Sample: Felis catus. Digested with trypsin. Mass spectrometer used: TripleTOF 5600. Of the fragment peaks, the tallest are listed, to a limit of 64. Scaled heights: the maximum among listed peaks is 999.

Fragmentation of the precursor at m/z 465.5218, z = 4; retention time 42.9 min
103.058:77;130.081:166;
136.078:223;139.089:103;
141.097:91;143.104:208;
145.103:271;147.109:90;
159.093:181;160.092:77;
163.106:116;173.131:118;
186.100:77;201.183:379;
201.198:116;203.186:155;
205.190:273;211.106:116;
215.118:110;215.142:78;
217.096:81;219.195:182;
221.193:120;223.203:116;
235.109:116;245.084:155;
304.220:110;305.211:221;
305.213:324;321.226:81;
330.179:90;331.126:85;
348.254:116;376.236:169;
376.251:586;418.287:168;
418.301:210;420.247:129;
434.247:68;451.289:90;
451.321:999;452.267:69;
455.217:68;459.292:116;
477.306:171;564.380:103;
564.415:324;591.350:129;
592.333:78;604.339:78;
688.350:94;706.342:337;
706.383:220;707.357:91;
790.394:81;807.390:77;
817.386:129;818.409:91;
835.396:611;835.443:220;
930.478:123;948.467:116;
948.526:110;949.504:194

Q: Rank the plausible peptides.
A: [iTRAQ8plex]-ATNDEIFSILK[iTRAQ8plex], probability 0.98

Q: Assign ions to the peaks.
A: 305.21 whole tag | 331.13 int. TND | 348.25 a(1) | 376.25 b(1) | 451.32 y(1) | 459.29 b(2)-H2O | 477.31 b(2) | 564.42 y(2) | 591.35 b(3) | 688.35 b(4)-H2O | 706.38 b(4) | 817.39 b(5)-H2O | 835.40 b(5) | 930.48 b(6)-H2O

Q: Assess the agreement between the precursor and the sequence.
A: Expected m/z 465.5238; deviation -4.3 ppm.

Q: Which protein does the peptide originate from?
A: MIF4G domain-containing protein (NCBP1, A0ABI7WSG4), residues 533 to 543.

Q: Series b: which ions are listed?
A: b1, b2, b3, b4 and b5.

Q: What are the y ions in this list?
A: y1 and y2.